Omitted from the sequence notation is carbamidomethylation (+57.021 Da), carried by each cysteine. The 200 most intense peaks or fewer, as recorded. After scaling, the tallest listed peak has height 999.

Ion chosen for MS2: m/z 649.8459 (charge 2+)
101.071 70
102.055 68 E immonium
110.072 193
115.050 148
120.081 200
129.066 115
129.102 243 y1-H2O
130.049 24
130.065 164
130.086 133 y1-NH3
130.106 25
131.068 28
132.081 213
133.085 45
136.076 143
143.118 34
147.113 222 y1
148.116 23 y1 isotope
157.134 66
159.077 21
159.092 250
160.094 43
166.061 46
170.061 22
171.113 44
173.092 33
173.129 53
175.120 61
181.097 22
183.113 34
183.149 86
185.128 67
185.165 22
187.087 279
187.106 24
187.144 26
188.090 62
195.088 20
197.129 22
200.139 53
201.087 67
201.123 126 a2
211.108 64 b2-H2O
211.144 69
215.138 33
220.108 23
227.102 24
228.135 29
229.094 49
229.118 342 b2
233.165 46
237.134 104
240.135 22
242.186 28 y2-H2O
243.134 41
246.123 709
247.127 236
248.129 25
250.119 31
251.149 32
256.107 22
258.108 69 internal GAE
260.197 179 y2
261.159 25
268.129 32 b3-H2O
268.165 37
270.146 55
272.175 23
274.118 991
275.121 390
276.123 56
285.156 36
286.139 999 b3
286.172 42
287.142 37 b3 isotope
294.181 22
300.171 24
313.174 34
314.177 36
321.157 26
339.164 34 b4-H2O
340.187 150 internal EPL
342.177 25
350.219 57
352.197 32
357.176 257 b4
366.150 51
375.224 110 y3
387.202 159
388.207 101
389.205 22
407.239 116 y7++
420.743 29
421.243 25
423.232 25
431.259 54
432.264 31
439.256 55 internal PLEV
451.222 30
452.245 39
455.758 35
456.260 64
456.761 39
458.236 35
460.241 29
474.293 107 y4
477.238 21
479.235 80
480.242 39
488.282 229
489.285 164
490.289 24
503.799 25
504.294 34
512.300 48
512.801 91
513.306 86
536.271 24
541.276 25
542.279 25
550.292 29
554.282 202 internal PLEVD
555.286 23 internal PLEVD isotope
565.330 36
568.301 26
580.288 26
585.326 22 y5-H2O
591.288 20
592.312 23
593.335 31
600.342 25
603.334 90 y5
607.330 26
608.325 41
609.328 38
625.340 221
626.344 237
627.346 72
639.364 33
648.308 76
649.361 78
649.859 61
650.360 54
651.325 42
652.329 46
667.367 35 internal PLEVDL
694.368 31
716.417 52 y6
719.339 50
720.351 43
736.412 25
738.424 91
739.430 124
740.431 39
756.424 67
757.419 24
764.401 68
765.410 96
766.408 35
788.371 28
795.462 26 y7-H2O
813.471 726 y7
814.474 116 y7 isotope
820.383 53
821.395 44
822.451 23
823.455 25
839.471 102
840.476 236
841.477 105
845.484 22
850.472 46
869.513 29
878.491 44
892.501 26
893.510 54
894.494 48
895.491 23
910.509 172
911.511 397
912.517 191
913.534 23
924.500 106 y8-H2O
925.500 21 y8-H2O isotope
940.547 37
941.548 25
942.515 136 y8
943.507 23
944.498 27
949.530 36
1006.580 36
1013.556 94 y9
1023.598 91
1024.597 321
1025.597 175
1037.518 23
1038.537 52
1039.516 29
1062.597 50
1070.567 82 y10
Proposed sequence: [+27.9949]-SLGAEPLEVDLK (medium); alternatively S[+27.9949]LGAEPLEVDLK (very low)
Measured neutral mass: 1297.677 Da

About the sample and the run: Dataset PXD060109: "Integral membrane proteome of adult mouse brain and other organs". Species sampled: Mus musculus. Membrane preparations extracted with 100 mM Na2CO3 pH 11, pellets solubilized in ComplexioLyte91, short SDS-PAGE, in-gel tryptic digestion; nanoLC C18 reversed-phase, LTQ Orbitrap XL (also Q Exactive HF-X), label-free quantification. Sample conditions: genotype: wild type; material: heart; extract: integral membrane fraction (carbonate-extracted); time: adult. The protein sample was treated with trypsin for digestion.